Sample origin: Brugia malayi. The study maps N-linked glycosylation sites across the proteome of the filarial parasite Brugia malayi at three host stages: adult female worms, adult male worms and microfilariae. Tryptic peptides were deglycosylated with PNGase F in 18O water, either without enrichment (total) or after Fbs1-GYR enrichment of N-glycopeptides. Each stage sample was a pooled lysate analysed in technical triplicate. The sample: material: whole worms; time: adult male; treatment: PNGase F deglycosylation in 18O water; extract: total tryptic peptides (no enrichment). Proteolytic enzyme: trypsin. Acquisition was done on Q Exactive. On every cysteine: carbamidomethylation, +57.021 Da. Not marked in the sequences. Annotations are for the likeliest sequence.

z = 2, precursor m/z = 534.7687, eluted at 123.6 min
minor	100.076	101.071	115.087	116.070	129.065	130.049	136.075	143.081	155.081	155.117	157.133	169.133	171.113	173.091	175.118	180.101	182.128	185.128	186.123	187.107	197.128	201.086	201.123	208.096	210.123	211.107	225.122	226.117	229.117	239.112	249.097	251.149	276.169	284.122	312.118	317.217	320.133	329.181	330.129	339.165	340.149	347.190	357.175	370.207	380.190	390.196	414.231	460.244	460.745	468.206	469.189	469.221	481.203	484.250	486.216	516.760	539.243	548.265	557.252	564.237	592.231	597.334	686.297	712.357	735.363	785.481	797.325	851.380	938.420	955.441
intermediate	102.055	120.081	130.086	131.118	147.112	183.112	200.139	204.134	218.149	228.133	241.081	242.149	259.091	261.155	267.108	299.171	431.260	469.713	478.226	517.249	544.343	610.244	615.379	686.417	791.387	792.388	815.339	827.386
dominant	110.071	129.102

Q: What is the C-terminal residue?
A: Lysine (K)

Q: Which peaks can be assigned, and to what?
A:
mz,ion
101.071,immonium Q
102.055,immonium E
110.071,immonium H
129.102,y1-H2O
130.086,y1-NH3
147.112,y1
200.139,y2-H2O
201.123,y2-NH3
218.149,y2
225.122,b2-NH3
242.149,b2
299.171,y5++
329.181,a3
339.165,b3-H2O
340.149,b3-NH3
347.190,y3
357.175,b3
380.190,LHE internal
469.221,y8-H2O++
469.713,y8-NH3++
478.226,y8++
481.203,DDLH internal
484.250,y4
597.334,y5
712.357,y6
827.386,y7
851.380,b7
938.420,y8-NH3
955.441,y8

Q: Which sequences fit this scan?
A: LQDDLHEAK
How sure: 99%
Looks chimeric with: QVEEAEEVAAINLGK/3 at m/z 533.95, with y2 204.134, b2 228.133, y3 317.217, y4 431.260, b4 486.216, y5 544.343, b5 557.252, y6 615.379, b6 686.297, y7 686.417, y8 785.481, b7 815.339